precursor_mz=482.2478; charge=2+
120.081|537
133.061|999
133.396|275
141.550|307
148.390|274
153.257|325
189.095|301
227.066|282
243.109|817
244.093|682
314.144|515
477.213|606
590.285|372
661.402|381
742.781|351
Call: NQFSLQLN
Chance of being right: 98%
PTMs: none; Molecular formula: C42H66N12O14; Calculated monoisotopic mass: 962.4821 Da; Matched intensity: 47%; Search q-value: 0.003; From protein: Immunoglobulin heavy variable 6-1 (IGHV6-1, A0A0B4J1U7); Residues: 100-107; Cleavage: one end was not made by the enzyme; Stretches of unproven order: N1-Q2, F3-S4, Q6-L7
Fragment ions:
F immonium	120.081
y1	133.061
b2	243.109
b4	477.213
b5	590.285

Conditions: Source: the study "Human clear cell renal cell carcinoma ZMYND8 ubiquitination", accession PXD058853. Organism of origin: Homo sapiens. Recorded for this sample: strain: HEK293T; material: cell lysate immunoprecipitate; genotype: overexpression of tagged ZMYND8, ubiquitin and SPOP. The digesting enzyme was trypsin. Which instrument? LTQ Orbitrap Elite. Multiply charged fragments may be listed at their singly charged m/z, since the data were charge-deconvoluted.